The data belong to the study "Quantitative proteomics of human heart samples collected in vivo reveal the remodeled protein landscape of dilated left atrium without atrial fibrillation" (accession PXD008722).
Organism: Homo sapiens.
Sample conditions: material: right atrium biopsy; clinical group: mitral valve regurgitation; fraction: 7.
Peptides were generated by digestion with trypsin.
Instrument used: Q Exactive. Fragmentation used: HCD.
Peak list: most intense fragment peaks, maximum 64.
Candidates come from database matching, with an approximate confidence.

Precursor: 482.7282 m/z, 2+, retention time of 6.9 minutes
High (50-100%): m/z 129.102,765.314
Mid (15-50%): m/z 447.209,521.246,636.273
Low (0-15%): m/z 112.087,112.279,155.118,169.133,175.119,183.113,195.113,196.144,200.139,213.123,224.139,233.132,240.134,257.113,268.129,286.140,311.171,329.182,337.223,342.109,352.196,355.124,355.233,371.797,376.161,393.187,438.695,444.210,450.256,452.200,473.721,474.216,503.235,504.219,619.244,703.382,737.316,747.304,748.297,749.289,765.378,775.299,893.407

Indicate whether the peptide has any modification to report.
Yes, namely dioxidation on W6.

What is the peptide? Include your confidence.
  AKEDQW[+31.9898]R - 90%

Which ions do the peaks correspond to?
175.119 y1 | 393.187 y2 | 521.246 y3 | 636.273 y4 | 765.314 y5 | 893.407 y6 | 447.209 y6²⁺ | 200.139 b2 | 329.182 b3 | 444.210 b4 | 376.161 y2-NH3 | 503.235 y3-H2O | 504.219 y3-NH3 | 619.244 y4-NH3 | 747.304 y5-H2O | 438.695 y6-NH3²⁺ | 183.113 b2-NH3 | 311.171 b3-H2O | 473.721 precursor-H2O²⁺ | 474.216 precursor-NH3²⁺ | 112.087 imm. R-NH3

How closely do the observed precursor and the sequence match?
Using the theoretical m/z of 482.7278, one obtains an error of +0.9 ppm.

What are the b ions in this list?
b2, b3 and b4.